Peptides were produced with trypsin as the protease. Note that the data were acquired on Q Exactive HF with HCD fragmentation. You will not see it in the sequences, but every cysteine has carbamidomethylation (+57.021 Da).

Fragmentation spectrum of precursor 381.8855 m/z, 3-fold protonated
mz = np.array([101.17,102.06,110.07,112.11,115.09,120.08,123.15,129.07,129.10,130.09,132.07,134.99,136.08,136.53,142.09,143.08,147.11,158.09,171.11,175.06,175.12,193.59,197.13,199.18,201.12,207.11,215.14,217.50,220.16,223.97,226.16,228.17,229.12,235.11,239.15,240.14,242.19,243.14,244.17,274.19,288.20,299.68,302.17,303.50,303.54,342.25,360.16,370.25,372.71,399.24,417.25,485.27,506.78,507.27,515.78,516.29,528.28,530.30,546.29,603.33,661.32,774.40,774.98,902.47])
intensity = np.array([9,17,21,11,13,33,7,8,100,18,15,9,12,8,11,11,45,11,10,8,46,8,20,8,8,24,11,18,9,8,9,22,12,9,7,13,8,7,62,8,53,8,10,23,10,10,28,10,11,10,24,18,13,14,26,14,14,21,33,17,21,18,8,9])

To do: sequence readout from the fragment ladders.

Converting the precursor at m/z 381.8855 (3+) to neutral mass gives 1142.635 Da.

y series, read from the C-terminus, starting from water plus a proton (19.018):
y1 175.12: +156.10 = R
y2 288.20: +113.08 = L/I
y3 417.25: +129.05 = E
y4 546.29: +129.04 = E
y5 661.32: +115.03 = D
y6 774.40: +113.08 = L/I
y7 902.47: +128.07 = Q
Subtract the last y ion from the whole peptide (MH+): 241.17 = a gap that fits K + L/I (order open)

Reading from the N-terminal end, the b series starts at a proton (1.007):
b2 242.19: +241.18 = a gap that fits K + L/I (order open)
b3 370.25: +128.06 = Q

From these steps alone: [241.18 Da]QLDEELR. Mass does not tell L from I, so L stands for either.

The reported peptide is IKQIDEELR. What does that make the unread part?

- IK: calculated 241.179, observed 241.18
The whole peptide comes to 1142.630 Da, against 1142.635 measured.

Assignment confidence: 99%
Explained peaks: {"288.20": "y(2)", "175.12": "y(1)", "546.29": "y(4)", "515.78": "y(8)^2", "417.25": "y(3)", "661.32": "y(5)", "485.27": "b(8)^2", "774.40": "y(6)", "102.06": "immonium E", "507.27": "y(8)-NH3^2", "528.28": "y(4)-H2O", "506.78": "y(8)-H2O^2", "158.09": "y(1)-NH3", "342.25": "a(3)", "399.24": "y(3)-H2O", "370.25": "b(3)", "902.47": "y(7)", "242.19": "b(2)", "299.68": "b(5)^2"}